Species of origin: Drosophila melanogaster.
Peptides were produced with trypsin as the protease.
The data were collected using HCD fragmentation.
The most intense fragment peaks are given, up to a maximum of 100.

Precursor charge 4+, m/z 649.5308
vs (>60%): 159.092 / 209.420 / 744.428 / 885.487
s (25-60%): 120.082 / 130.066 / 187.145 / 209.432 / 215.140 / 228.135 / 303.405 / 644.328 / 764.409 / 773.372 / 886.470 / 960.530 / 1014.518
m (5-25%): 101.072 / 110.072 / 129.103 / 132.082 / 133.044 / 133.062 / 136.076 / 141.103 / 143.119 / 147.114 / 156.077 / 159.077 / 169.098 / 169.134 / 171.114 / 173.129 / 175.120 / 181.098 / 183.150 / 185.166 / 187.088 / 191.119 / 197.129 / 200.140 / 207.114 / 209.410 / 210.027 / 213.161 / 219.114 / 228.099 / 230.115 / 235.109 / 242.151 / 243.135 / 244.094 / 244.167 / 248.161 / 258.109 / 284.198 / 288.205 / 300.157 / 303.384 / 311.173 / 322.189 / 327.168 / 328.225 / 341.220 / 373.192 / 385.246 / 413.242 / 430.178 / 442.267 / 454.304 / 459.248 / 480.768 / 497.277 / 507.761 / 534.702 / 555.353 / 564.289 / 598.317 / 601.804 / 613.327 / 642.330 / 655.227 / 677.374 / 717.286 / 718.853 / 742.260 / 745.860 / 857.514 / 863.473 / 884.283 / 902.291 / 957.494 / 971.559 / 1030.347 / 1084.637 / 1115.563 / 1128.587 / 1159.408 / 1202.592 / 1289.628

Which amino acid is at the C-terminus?
It is arginine (R).

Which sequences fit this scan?
DQGHC(+57.02)GSC(+57.02)WAFSSTGALEGQHFR (0.99)

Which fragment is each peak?
y1 +R (175.120), y2 +F (322.189), y3 +H (459.248), y5 +GQ (644.328), y6 +E (773.372), y8 +AL (957.494), y9 +G (1014.518), y9++ (507.761), y10 +T (1115.563), y11 +S (1202.592), y11++ (601.804), y12 +S (1289.628), y13++ +F (718.853), b2 +DQ (244.094), b6 (655.227), b7 +S (742.260), b8 +C(+57.02) (902.291), b10 +WA (1159.408), y14-NH3++ (745.860), b8-H2O (884.283), internal-TGA (230.115), internal-GAL (242.151), internal-LEG (300.157), Imm-Q (101.072), Imm-H (110.072), Imm-F (120.082), Imm-C(cam) (133.044), Imm-W (159.092)
Another precursor seems to contribute: TLLNIPATQVTK (2+), giving y1 (147.114), b2 (215.140), y2 (248.161), b3 (328.225), b4 (442.267), b5 (555.353), y7 (744.428), y8 (857.514), y9 (971.559), y10 (1084.637)